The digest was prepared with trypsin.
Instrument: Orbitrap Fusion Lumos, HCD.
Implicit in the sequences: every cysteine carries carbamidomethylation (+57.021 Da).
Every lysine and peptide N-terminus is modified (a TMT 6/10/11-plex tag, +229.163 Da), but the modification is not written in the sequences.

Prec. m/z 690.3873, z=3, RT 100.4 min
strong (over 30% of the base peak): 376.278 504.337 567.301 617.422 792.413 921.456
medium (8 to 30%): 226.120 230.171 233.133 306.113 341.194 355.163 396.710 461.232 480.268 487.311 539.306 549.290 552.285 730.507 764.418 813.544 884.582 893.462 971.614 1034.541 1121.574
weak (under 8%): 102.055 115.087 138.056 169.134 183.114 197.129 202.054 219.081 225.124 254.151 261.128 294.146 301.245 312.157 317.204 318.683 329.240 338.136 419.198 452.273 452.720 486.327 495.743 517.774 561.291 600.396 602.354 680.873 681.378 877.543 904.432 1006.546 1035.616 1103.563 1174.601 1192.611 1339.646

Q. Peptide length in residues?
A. Residues: 14.

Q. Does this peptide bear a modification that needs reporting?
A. Yes. Modification entry: oxidation on M10.

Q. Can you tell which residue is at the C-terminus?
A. It is lysine (K).

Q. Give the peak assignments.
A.
b3: 567.301
b6: 921.456
y3: 617.422
y2: 504.337
b5: 792.413
y1: 376.278
tag ion: 230.171
y4: 730.507
b2: 480.268
internal PQ: 226.120
a6: 893.462
b7: 1034.541
y2-NH3: 487.311
y5-CH4SO: 813.544
y7-CH4SO: 971.614
b3-H2O: 549.290
internal PQE: 355.163
internal M[Oxidation]I-CO: 233.133
b8: 1121.574
a5: 764.418
y6-CH4SO: 884.582
a3: 539.306
internal SAM[Oxidation]: 306.113
b1: 317.204
b9: 1192.611
internal AM[Oxidation]: 219.081
b8-H2O: 1103.563
y2-H2O: 486.327
imm. E: 102.055
y5: 877.543
a2: 452.273
a7: 1006.546
internal M[Oxidation]I: 261.128
b6-NH3: 904.432
internal ISAM[Oxidation]: 419.198
y7: 1035.616
b9-H2O: 1174.601
b10: 1339.646
y3-NH3: 600.396

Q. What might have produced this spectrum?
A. SYSPQEISAM[Oxidation]ILQK (very strong, 99%)